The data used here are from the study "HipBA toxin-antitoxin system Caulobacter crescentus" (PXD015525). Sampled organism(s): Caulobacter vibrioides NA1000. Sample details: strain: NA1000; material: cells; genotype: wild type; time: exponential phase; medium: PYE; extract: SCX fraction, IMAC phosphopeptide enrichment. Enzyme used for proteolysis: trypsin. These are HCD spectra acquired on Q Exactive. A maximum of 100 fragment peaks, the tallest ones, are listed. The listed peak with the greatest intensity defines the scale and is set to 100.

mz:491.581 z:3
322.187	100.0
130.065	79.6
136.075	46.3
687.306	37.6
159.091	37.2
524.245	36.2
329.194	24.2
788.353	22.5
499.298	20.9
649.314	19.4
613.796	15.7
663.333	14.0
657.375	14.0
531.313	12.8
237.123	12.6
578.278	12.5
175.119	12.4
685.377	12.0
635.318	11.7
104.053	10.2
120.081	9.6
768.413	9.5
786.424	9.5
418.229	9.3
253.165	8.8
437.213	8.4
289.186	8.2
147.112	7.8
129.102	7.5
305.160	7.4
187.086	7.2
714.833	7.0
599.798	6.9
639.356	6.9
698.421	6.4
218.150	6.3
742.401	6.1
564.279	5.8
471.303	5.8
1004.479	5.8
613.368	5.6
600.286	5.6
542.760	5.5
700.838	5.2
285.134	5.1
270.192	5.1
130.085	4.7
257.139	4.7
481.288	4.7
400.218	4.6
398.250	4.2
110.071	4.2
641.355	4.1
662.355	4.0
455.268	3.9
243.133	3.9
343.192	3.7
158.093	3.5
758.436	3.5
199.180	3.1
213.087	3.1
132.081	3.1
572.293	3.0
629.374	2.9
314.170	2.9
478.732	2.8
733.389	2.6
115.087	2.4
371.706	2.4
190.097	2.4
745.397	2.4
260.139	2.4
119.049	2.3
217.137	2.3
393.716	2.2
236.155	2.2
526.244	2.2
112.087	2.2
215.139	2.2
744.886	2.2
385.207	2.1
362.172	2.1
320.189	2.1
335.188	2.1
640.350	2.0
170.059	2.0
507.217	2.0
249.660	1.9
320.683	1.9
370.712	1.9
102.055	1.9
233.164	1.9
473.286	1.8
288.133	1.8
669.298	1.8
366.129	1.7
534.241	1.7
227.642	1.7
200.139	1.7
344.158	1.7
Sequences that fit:
#1 IRQTWTYSDFR [0.99]
Backbone bonds with an ion: 9 of 10; Protein match: TonB dependent receptor (CCNA_03615, A0A0H3CDK2); Position in protein: 556-566; Organism: Caulobacter vibrioides; Precursor neutral mass: 1471.721 Da; Stretches of unproven order: I1-R2
Explained peaks:
175.119	y1
322.187	y2
437.213	y3
524.245	y4
687.306	y5
344.158	y5²⁺
788.353	y6
270.192	b2
398.250	b3
499.298	b4
685.377	b5
343.192	b5²⁺
786.424	b6
393.716	b6²⁺
158.093	y1-NH3
305.160	y2-NH3
507.217	y4-NH3
669.298	y5-H2O
253.165	b2-NH3
481.288	b4-H2O
768.413	b6-H2O
471.303	a4
260.139	int. TW-CO
288.133	int. TW
366.129	int. YSD
572.293	int. RQTW
112.087	imm(R-NH3)
120.081	imm(F)
136.075	imm(Y)
159.091	imm(W)
Probable co-eluting peptide: AQREDAERQAAAMLEAAK (4+, m/z 490.50): y1 147.112, y2 218.150, y3 289.186, y4 418.229, y5 531.313, y6 662.355, y7 733.389